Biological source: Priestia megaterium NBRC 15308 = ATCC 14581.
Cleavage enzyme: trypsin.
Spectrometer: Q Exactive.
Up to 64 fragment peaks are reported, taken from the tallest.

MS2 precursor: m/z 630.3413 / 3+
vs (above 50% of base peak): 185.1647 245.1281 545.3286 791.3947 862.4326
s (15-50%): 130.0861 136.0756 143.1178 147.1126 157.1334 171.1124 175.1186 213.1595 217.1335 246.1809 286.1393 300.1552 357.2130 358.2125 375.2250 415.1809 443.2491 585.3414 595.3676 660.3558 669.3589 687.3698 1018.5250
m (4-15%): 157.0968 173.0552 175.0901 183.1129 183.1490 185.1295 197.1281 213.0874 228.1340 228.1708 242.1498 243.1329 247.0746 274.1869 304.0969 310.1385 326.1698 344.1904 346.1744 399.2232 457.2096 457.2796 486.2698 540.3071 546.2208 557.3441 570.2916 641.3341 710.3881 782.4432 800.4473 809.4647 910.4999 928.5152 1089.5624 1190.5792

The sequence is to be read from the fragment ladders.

In neutral form, the 3+ precursor at m/z 630.3413 has a mass of 1888.002 Da.

y series (read from the C-terminus; start 19.018, water plus a proton):
y1 147.1126: +128.0948 = K
y2 246.1809: +99.0683 = V
y3 375.2250: +129.0441 = E
y5 545.3286: +170.1036 = a gap consistent with A + V, or G + L/I
y6 660.3558: +115.0272 = D
y7 791.3947: +131.0389 = M
y8 862.4326: +71.0379 = A
y 1018.5250: +156.0924 = a gap consistent with R, or G + V
y 1089.5624: +71.0374 = A
MH+ - last y ion: 799.45 = a stretch that the mass alone does not identify

b series, read from the N-terminus, beginning at a proton (1.007):
b2 213.1595: +212.1522 = a gap consistent with L/I + V
b4 443.2491: +230.0896 = a gap consistent with E + T, or M + V
b5 540.3071: +97.0580 = P
b6 687.3698: +147.0627 = F
b7 800.4473: +113.0775 = L/I
b 928.5152: +128.0679 = a gap consistent with Q, or A + G

The complement of y 1018.5250 lies 57.02 from b 928.5152: G
The complement of y 862.4326 lies 99.07 from b 928.5152: V

Sequence with mass gaps: <212.1522><230.0896>PFLAGVAMD<170.1036>EVK. L is written for L/I.

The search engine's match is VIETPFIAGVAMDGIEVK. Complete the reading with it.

Gap 212.1522 -> VI (212.152)
Gap 230.0896 -> ET (230.090)
Gap 170.1036 -> GI (170.106)
The whole peptide comes to 1888.002 Da, against 1888.002 measured.

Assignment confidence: 0.99
Interpreted peaks: 147.11 -> y1; 246.18 -> y2; 375.23 -> y3; 545.33 -> y5; 660.36 -> y6; 791.39 -> y7; 862.43 -> y8; 1018.53 -> y10; 1089.56 -> y11; 213.16 -> b2; 443.25 -> b4; 540.31 -> b5; 687.37 -> b6; 800.45 -> b7; 928.52 -> b9; 130.09 -> y1-NH3; 228.17 -> y2-H2O; 357.21 -> y3-H2O; 669.36 -> b6-H2O; 782.44 -> b7-H2O; 910.50 -> b9-H2O; 185.16 -> a2; 143.12 -> internal VA-CO; 157.10 -> internal GV; 171.11 -> internal VA; 173.06 -> internal DG; 217.13 -> internal PF-CO; 228.13 -> internal AGV; 243.13 -> internal IE; 245.13 -> internal PF; 247.07 -> internal MD; 286.14 -> internal DGI; 300.16 -> internal GIE; 304.10 -> internal MDG; 346.17 -> internal TPF; 358.21 -> internal PFI; 399.22 -> internal GIEV; 415.18 -> internal DGIE; 486.27 -> internal PFIAG; 585.34 -> internal PFIAGV
Apparently also in the isolation window: AIGDQLTCMFVDHGLLR/3 at m/z 630.32, with 175.12 -> y1; 185.13 -> b2; 242.15 -> b3; 595.37 -> y5; 809.46 -> y7; 1190.58 -> y10